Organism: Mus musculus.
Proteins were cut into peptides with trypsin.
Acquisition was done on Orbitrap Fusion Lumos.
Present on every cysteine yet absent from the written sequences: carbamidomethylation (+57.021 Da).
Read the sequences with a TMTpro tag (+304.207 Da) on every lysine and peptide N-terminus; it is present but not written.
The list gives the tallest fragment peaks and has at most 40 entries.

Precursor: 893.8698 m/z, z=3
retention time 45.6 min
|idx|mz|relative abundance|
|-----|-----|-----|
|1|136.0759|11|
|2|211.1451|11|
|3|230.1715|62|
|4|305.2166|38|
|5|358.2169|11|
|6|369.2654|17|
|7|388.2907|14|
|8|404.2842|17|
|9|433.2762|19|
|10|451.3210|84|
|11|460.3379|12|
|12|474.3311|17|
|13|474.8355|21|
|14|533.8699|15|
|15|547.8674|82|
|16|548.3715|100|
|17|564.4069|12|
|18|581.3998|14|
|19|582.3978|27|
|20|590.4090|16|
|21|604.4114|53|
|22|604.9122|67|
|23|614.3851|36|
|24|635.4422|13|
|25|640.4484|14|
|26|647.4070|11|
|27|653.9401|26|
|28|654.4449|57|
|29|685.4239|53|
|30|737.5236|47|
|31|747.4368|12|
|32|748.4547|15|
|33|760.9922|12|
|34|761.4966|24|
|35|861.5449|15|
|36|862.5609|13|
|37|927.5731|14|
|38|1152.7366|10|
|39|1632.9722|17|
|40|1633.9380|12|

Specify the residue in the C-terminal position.
It is lysine (K).

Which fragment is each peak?
548.3715 [b4++ iso1], 451.3210 [y1], 547.8674 [b4++], 604.9122 [b5++ iso1], 685.4239 [y3], 604.4114 [b5++], 737.5236 [b1], 305.2166 [whole tag], 614.3851 [y2], 653.9401 [b6++], 474.8355 [b3++ iso1], 474.3311 [b3++], 369.2654 [b1++], 760.9922 [b8++], 136.0759 [Imm-Y], 358.2169 [int. PLF]

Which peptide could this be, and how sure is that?
KPLFIVVDSSNSVAYK (confidence 99%)
Likely co-fragmented peptide: QTLTIYQALK/2 at m/z 894.05, with 564.4069 [y2], 635.4422 [y3], 647.4070 [b3], 748.4547 [b4], 861.5449 [b5]